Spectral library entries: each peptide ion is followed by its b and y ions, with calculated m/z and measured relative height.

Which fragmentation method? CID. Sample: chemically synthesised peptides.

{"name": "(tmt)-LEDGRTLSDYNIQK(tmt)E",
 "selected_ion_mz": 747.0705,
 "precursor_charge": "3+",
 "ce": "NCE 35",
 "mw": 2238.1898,
 "mz_array": [343.254,400.727,451.251,472.297,505.318,507.793,551.309,587.324,608.822,633.377,644.345,669.859,690.354,720.383,803.917,826.944,860.504,867.947,884.457,948.979,1023.567,1138.594,1216.637,1225.626,1338.710,1439.758],
 "intensity_array": [2,3,1,6,8,2,3,51,100,10,2,1,5,1,7,100,7,5,11,6,46,2,2,1,1,1],
 "assignment": ["b1","b5++","b6++","b2","y2","b7++","b8++","b3","b9++","y3","b4","y9++","b10++","y10++","b12++","y12++","y5","b13++","y13++","y14++","y6","y7","b9","y8","y9","y10"]}

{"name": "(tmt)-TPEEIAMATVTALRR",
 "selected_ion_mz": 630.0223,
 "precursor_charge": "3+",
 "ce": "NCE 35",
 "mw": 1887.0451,
 "mz_array": [331.218,515.341,557.313,601.856,686.356,779.423,799.440,857.474,870.477,1001.518],
 "intensity_array": [6,6,6,100,19,56,19,56,25,6],
 "assignment": ["b1","y4","b3","y11++","b4","y14++","b5","b14++","b6","b7"]}